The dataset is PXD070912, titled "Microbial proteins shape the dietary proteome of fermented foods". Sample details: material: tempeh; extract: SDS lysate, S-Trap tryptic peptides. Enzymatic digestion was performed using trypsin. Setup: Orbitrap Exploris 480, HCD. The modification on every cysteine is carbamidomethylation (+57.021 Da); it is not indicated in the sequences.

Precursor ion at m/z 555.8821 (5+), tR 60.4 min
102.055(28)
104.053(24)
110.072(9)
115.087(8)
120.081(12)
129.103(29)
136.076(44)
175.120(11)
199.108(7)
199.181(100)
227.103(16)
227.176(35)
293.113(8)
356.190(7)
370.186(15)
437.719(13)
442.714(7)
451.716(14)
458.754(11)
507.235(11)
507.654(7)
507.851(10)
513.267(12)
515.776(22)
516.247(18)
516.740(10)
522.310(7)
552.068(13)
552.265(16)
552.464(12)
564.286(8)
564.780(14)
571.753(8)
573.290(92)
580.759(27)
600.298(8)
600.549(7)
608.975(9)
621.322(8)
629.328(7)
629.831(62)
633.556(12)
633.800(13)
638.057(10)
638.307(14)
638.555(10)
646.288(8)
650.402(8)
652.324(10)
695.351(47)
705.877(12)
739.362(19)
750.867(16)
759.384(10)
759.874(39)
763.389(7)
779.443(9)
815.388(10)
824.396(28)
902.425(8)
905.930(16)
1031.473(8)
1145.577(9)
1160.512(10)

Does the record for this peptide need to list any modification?
Yes, the peptide bears deamidation on N15.

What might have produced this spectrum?
LLPEKGTPEYEEMIN[+0.9840]NHEKAYLR
Reliability: good
Could also be: LLPEKGTPEYEEMINN[+0.9840]HEKAYLR - speculative

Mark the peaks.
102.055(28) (immonium E)
104.053(24) (immonium M)
110.072(9) (immonium H)
115.087(8) (n/a)
120.081(12) (n/a)
129.103(29) (n/a)
136.076(44) (immonium Y)
175.120(11) (y1)
199.108(7) (internal TP)
199.181(100) (a2)
227.103(16) (internal PE)
227.176(35) (b2)
293.113(8) (internal EY)
356.190(7) (n/a)
370.186(15) (n/a)
437.719(13) (n/a)
442.714(7) (n/a)
451.716(14) (n/a)
458.754(11) (y7++)
507.235(11) (n/a)
507.654(7) (n/a)
507.851(10) (n/a)
513.267(12) (internal PEKGT)
515.776(22) (y8++)
516.247(18) (n/a)
516.740(10) (n/a)
522.310(7) (y4)
552.068(13) (n/a)
552.265(16) (n/a)
552.464(12) (n/a)
564.286(8) (y9-H2O++)
564.780(14) (y9-NH3++)
571.753(8) (n/a)
573.290(92) (y9++)
580.759(27) (n/a)
600.298(8) (n/a)
600.549(7) (n/a)
608.975(9) (n/a)
621.322(8) (y10-NH3++)
629.328(7) (b11++)
629.831(62) (y10++)
633.556(12) (n/a)
633.800(13) (n/a)
638.057(10) (n/a)
638.307(14) (n/a)
638.555(10) (n/a)
646.288(8) (n/a)
650.402(8) (y5)
652.324(10) (n/a)
695.351(47) (y11++)
705.877(12) (n/a)
739.362(19) (n/a)
750.867(16) (y12-H2O++)
759.384(10) (n/a)
759.874(39) (y12++)
763.389(7) (n/a)
779.443(9) (y6)
815.388(10) (y13-H2O++)
824.396(28) (y13++)
902.425(8) (n/a)
905.930(16) (y14++)
1031.473(8) (n/a)
1145.577(9) (y9)
1160.512(10) (n/a)

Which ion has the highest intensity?
m/z 199.181, ion a2, the first 2 residues (LL), charge 1+, minus CO.

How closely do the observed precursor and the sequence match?
We calculate m/z 555.8790, so the error is +5.6 ppm.

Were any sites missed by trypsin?
The peptide has 2, after K5 and K19.

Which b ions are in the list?
b2 and b11.